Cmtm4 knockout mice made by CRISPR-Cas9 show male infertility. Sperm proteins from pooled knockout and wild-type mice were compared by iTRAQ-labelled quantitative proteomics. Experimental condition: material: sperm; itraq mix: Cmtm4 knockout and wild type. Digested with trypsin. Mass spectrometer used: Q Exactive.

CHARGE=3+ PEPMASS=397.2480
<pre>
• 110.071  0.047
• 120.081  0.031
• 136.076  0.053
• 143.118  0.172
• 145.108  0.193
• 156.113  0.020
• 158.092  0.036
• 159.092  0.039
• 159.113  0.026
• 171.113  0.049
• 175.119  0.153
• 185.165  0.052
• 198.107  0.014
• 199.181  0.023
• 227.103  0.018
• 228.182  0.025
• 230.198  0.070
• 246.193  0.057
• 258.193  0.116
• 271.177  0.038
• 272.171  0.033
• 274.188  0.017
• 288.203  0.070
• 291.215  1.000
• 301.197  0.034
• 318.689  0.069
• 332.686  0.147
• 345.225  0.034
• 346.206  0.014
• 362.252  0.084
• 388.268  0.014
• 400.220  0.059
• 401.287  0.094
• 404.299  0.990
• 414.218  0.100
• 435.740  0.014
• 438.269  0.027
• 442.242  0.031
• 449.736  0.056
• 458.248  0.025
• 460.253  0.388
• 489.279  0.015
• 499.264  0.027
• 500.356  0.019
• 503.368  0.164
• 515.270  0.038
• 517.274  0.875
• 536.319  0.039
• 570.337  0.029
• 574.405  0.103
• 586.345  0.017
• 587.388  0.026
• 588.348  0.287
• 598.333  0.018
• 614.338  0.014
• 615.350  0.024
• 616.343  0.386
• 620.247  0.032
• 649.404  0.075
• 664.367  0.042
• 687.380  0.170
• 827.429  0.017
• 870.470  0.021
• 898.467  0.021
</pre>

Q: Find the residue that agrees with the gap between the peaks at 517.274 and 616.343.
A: The gap equals 99.069 and corresponds to valine (V), which has a residue mass of 99.068.

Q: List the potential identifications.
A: [iTRAQ4plex]-LSDGVAVLK[iTRAQ4plex]
Certainty: very likely

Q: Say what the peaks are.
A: int VA-CO = 143.118, cleaved tag = 145.108, int VA = 171.113, a1+ = 230.198, b1+ = 258.193, y1-NH3+ = 274.188, y1+ = 291.215, b2+ = 345.225, y2+ = 404.299, b3-H2O+ = 442.242, b3+ = 460.253, a4+ = 489.279, b4-H2O+ = 499.264, y3+ = 503.368, b4+ = 517.274, y4+ = 574.405, a5+ = 588.348, b5-H2O+ = 598.333, b5+ = 616.343, b6+ = 687.380